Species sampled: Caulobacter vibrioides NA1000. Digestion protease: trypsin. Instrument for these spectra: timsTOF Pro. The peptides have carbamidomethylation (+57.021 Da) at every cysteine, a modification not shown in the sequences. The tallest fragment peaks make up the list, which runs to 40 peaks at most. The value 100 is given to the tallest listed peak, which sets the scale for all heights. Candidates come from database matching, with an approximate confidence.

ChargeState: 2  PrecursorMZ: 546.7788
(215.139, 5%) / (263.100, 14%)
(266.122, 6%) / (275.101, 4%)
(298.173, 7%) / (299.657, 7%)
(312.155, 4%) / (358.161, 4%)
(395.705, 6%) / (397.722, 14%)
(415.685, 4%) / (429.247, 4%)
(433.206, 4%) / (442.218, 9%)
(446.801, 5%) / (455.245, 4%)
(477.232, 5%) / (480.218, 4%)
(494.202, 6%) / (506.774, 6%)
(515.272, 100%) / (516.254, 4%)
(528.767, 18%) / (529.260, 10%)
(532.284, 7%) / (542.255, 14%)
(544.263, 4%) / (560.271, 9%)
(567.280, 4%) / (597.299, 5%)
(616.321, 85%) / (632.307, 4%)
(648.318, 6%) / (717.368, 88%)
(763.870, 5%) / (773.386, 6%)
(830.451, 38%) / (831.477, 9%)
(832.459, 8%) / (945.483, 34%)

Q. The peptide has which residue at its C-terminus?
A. It is arginine (R).

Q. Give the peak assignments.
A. y4 at 515.272 | y5 +T at 616.321 | y6 +T at 717.368 | y7 +L at 830.451 | y8 +D at 945.483 | b2 +FD at 263.100 | b4 +LT at 477.232 | y5-H2O²⁺ at 299.657 | b5-H2O at 560.271 | int. LT at 215.139

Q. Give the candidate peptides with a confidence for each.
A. FDLTTPWGR (high, 99%)

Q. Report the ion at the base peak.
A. m/z: 515.272 | Ion: y4 | Description: the last 4 residues (PWGR), charge 1+

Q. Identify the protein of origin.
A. Protein tyrosine phosphatase CtpA (ctpA, A0A0H3C5L5), residues 4 to 12.